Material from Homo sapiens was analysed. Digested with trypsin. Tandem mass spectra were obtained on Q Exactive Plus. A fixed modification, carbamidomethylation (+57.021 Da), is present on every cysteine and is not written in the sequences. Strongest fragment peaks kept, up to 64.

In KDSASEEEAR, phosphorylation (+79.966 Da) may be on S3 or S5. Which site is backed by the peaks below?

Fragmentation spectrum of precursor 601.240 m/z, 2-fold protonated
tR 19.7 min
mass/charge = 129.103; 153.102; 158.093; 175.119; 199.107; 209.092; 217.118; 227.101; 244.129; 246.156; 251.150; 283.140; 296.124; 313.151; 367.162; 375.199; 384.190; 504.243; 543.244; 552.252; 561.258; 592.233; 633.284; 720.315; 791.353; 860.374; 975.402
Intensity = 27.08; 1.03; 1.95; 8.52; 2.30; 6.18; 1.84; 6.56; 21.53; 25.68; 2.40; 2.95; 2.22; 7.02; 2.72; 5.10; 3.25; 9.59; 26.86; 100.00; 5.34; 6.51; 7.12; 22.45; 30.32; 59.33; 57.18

The peptide is KDS[Phospho]ASEEEAR, with the modification on S3. Looking at y6 at 720.315 and y7 at 791.353, the match is with S3, not with S5.

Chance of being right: 99%
Interpreted peaks:
m/z 158.093: y1-NH3
m/z 175.119: y1
m/z 227.101: b2-NH3
m/z 244.129: b2
m/z 246.156: y2
m/z 313.151: b3-H3PO4
m/z 375.199: y3
m/z 384.190: b4-H3PO4
m/z 504.243: y4
m/z 552.252: p-H3PO4(2+)
m/z 592.233: p-H2O(2+)
m/z 633.284: y5
m/z 720.315: y6
m/z 791.353: y7
m/z 860.374: y8-H3PO4
m/z 975.402: y9-H3PO4